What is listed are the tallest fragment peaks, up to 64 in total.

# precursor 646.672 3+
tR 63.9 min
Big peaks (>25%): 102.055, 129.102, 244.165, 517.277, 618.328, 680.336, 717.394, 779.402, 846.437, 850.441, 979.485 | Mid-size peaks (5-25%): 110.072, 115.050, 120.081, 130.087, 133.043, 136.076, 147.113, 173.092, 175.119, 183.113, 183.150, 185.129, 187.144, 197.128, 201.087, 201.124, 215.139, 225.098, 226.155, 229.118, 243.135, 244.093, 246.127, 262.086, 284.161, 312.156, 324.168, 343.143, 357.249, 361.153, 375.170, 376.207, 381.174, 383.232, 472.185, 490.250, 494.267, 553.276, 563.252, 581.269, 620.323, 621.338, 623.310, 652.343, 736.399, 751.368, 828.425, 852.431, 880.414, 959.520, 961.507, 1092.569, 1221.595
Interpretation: GGEISHVVAEIEVSC[+71.0371]LPK [favoured]
Neutral mass: 1936.994 Da
Assignments:
m/z 102.055: imm. E
m/z 110.072: imm. H
m/z 115.050: b2
m/z 129.102: y1-18
m/z 130.087: y1-17
m/z 147.113: y1
m/z 173.092: AE-28 internal
m/z 183.113: IS-18 internal
m/z 201.087: AE internal
m/z 201.124: IS internal
m/z 215.139: EI-28 internal
m/z 225.098: SH internal
m/z 226.155: y2-18
m/z 229.118: EV internal
m/z 243.135: EI internal
m/z 244.093: b3
m/z 244.165: y2
m/z 262.086: SC[+71.0371] internal
m/z 324.168: SHV internal
m/z 343.143: VSC[+71.0371]-18 internal
m/z 357.249: y3
m/z 361.153: VSC[+71.0371] internal
m/z 375.170: SC[+71.0371]L internal
m/z 490.250: b10(2+)
m/z 553.276: a6
m/z 563.252: b6-18
m/z 581.269: b6
m/z 618.328: y5
m/z 652.343: a7
m/z 680.336: b7
m/z 717.394: y6
m/z 779.402: b8
m/z 828.425: y7-18
m/z 846.437: y7
m/z 850.441: b9
m/z 959.520: y8
m/z 979.485: b10
m/z 1092.569: b11

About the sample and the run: Digestion protease: trypsin.